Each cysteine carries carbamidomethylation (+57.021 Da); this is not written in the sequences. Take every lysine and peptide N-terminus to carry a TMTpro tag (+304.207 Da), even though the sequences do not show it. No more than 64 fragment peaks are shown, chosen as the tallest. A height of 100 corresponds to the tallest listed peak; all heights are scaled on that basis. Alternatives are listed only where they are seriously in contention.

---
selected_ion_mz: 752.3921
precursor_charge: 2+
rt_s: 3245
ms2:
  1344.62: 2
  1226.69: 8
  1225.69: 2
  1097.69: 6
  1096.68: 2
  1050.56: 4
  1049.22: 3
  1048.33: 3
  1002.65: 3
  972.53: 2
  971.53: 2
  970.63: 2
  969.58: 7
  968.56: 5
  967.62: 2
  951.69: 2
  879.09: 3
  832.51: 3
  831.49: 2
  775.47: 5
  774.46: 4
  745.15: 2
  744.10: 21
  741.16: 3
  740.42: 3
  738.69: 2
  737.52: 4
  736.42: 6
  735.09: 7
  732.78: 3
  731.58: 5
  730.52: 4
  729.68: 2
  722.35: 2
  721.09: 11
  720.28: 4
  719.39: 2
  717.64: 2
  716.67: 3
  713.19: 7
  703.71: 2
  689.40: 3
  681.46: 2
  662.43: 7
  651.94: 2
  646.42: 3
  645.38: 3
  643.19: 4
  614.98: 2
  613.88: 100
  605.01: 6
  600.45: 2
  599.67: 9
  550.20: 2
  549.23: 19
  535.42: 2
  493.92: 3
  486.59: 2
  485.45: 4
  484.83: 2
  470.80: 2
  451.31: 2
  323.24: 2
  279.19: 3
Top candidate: QLVEGHQEPY (prob. 0.98)
Modified residues: only the fixed ones | Calculated monoisotopic mass: 1502.7690 Da | Matched intensity: 13% | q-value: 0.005 | Measured neutral mass: 1502.770 Da | Termini: one end was not made by the enzyme | Stretches of unproven order: Q1-V3, P9-Y10
Marked peaks:
b(7)^2+: 549.23
b(6): 968.56
y(6): 730.52
b(4): 774.46
y(2): 279.19
b(3): 645.38
b(5): 831.49
b(8): 1225.69
b(7): 1096.68

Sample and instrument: The material is from Rattus norvegicus. The sample: material: neurointermediate lobe of pituitary; strain: Sprague Dawley; fraction: 10. For digestion, trypsin was used. Instrument: Orbitrap Fusion Lumos (fragmentation by CID). Fragments were measured at unit resolution, so match them within 0.5 m/z.